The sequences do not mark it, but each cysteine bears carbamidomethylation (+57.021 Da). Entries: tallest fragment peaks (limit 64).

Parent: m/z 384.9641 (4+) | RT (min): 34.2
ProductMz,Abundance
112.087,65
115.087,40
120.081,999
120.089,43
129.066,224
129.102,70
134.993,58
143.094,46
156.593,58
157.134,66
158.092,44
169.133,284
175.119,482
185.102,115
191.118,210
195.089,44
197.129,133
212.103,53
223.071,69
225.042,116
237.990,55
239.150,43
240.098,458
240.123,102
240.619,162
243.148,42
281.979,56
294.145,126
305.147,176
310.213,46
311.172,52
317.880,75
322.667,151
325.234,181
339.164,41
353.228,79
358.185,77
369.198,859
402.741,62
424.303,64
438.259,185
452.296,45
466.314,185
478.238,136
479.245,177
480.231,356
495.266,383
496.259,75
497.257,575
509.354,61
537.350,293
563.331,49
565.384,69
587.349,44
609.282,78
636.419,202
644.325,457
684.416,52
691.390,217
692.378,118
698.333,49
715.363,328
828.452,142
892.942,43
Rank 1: Q(+0.98)QVRPVIAFQGHR
Probability correct: 65%
Other candidates: QQ(+0.98)VRPVIAFQGHR, 35%
The site of the modification is ambiguous.
Source protein: RNA polymerase II elongation factor ELL3 (ELL3, Q9HB65) | Organism: Homo sapiens | Observed mass: 1535.827 Da
Peak identities for the first candidate:
  112.09 R-NH3 immonium
  120.08 F immonium
  156.59 y2^2
  158.09 y1-NH3
  169.13 internal PV-CO
  175.12 y1
  185.10 y3^2
  195.09 internal GH
  197.13 internal PV
  240.10 b2-H2O
  240.62 y4-NH3^2
  310.21 internal PVI
  322.67 y5^2
  339.16 b3-H2O
  353.23 internal VRP
  358.19 y6^2
  369.20 y3
  402.74 b7-H2O^2
  438.26 b8-H2O^2
  452.30 internal VRPV
  466.31 internal RPVI
  479.25 y4-H2O
  480.23 y4-NH3
  495.27 b4-H2O
  497.26 y4
  644.33 y5
  691.39 b6-H2O
  692.38 b6-NH3
  698.33 y6-NH3
  715.36 y6
  828.45 y7

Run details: Organism(s): Homo sapiens. The peptides result from digestion with trypsin. Fragment ions were generated by HCD.